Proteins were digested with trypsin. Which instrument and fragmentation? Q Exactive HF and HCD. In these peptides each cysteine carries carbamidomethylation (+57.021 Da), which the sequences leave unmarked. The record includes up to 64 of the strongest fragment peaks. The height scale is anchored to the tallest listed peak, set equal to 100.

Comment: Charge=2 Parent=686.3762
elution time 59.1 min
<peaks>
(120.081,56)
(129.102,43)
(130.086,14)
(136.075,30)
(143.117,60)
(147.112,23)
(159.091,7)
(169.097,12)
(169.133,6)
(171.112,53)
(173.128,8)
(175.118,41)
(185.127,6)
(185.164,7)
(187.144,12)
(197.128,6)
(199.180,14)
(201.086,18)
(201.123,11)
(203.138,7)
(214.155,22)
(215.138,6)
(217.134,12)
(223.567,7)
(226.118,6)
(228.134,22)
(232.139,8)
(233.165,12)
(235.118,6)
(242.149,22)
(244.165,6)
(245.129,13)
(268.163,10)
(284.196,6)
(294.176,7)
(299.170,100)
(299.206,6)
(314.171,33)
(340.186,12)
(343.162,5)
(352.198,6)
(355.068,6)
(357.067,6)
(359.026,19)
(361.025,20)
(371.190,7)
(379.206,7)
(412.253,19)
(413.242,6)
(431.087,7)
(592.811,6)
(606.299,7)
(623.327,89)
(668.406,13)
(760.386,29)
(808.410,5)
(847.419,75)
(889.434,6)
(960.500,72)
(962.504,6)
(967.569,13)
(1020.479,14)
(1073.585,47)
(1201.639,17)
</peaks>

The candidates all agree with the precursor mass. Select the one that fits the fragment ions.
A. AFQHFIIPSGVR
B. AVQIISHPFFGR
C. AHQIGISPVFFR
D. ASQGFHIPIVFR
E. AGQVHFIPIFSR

Candidate B, AVQIISHPFFGR. How many b and y ions does each candidate match? 1 for A, 12 for B, 1 for C, 2 for D and 1 for E.

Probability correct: 0.99
Labelled peaks:
b3: 299.170
y5: 623.327
y7: 847.419
y8: 960.500
a2: 143.117
imm. F: 120.081
b2: 171.112
y9: 1073.585
y1: 175.118
y6: 760.386
internal QI: 242.149
internal QI-CO: 214.155
internal VQ: 228.134
b4: 412.253
y10: 1201.639
internal PF: 245.129
internal PF-CO: 217.134
internal IS: 201.123
internal IS-CO: 173.128
y2: 232.139
y3: 379.206
y5-NH3: 606.299
y10-NH3²⁺: 592.811
internal HP: 235.118